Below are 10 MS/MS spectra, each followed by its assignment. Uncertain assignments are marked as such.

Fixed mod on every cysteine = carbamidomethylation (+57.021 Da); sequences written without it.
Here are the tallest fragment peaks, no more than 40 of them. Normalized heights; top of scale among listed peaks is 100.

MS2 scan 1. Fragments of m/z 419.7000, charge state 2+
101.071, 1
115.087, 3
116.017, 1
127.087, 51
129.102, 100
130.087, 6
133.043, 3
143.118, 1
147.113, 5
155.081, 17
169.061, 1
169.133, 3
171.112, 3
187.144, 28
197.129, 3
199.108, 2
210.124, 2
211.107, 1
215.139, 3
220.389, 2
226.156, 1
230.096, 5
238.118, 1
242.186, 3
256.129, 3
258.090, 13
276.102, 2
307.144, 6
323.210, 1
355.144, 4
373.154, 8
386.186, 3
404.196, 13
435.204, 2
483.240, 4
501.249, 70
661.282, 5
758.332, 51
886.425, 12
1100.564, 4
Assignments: none made
Peptide candidates: not identified

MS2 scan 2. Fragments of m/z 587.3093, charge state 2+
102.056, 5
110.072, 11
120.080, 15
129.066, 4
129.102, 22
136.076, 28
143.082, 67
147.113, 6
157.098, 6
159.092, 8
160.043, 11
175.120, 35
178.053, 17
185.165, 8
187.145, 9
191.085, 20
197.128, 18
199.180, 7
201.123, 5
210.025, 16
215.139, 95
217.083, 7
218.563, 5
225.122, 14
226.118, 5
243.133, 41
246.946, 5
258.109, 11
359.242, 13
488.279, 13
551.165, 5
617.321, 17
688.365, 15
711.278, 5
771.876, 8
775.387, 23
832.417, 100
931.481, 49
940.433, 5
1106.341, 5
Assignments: y1 = 175.12, y3 = 359.24, y4 = 488.28, y5 = 617.32, y6 = 688.37, y7 = 775.39, y8 = 832.42, y9 = 931.48, b2 = 243.13, b2-H2O = 225.12, a1 = 102.06, a2 = 215.14, int VG-CO = 129.10, int VG = 157.10
Peptide candidates:
1. ELVGSAEEALR | secure

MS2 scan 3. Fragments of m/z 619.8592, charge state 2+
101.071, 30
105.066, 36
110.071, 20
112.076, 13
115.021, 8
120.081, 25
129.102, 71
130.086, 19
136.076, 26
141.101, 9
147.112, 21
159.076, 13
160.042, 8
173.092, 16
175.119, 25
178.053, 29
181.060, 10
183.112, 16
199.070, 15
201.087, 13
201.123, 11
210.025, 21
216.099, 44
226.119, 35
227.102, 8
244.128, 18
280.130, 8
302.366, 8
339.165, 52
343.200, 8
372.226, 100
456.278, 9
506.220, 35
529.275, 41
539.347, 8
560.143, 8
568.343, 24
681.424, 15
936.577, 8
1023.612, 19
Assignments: none made
Peptide candidates: no peptide assigned

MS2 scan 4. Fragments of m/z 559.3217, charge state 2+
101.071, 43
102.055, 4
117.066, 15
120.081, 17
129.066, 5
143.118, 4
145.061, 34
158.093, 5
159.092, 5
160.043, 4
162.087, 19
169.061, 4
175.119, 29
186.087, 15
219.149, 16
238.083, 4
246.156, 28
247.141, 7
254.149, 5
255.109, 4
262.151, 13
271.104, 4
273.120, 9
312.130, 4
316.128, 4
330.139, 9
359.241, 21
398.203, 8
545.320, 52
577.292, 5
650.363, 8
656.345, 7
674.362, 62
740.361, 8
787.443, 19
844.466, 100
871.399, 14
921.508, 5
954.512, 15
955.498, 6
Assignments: none made
Peptide candidates: no reliable match

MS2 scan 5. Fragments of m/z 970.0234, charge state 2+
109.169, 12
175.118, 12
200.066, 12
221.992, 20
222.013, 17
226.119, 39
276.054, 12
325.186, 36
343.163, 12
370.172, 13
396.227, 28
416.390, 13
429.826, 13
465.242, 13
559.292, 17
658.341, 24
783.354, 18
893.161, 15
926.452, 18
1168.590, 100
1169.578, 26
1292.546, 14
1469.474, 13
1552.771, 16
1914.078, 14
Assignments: none made
Peptide candidates: no confident match

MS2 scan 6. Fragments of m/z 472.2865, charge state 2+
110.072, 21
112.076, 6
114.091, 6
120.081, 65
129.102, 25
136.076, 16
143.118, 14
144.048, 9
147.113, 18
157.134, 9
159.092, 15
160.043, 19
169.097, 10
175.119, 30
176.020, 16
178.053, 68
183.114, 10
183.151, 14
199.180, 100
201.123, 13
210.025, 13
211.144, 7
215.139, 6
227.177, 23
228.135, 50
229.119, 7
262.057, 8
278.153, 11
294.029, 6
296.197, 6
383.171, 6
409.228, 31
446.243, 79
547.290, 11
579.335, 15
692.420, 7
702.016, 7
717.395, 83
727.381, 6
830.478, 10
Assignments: y1 = 147.11, y2 = 278.15, y4 = 446.24, y5 = 547.29, y7 = 717.40, y8 = 830.48, b2 = 227.18, y1-H2O = 129.10, a2 = 199.18
Peptide candidates:
1. LLGITPAMK | probable

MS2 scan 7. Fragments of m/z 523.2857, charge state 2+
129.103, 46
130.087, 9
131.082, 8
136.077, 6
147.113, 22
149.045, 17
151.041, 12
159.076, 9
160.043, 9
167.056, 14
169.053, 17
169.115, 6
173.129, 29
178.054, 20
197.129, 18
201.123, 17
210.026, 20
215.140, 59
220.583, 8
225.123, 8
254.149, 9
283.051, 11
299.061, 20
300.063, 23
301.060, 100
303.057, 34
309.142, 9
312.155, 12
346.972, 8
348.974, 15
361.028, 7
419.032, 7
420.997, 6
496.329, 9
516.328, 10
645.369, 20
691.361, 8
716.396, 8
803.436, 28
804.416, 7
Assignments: y1 = 147.11, y4 = 516.33, y5 = 645.37, y6 = 716.40, y7 = 803.44, y1-H2O = 129.10, y1-NH3 = 130.09, b2-H2O = 225.12, b3-H2O = 312.16, a2 = 215.14
Peptide candidates:
1. ELSAEVNRK | probable

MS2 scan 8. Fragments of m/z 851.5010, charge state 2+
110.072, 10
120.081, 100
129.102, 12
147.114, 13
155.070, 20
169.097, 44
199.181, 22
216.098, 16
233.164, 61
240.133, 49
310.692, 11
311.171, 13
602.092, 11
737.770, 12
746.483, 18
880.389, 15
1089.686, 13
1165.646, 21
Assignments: none made
Peptide candidates: none found

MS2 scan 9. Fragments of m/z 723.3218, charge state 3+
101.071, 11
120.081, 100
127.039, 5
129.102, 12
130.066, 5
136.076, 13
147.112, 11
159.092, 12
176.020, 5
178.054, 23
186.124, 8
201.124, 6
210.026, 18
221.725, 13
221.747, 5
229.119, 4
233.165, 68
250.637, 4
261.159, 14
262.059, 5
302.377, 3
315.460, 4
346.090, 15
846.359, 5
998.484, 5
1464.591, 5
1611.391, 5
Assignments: none made
Peptide candidates: no reliable match

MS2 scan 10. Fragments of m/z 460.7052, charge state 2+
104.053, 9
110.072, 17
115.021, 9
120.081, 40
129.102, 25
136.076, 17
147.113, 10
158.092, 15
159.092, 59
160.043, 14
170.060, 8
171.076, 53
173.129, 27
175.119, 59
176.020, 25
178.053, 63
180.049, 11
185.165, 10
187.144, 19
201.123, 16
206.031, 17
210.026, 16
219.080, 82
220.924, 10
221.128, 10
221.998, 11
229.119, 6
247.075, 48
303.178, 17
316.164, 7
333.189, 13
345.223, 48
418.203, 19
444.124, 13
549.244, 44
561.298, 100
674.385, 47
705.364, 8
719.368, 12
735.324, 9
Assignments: y1 = 175.12, y3 = 303.18, y4 = 418.20, y5 = 549.24, y6 = 735.32, a3 = 158.09, imm M = 104.05, imm W = 159.09
Peptide candidates:
1. GGAWMDGAR | probable

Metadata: Protein digestion was performed with trypsin. Instrument of acquisition: Orbitrap Fusion. Peaks come from MaxQuant's processed lists, in which most multiply charged fragments are given as 1+.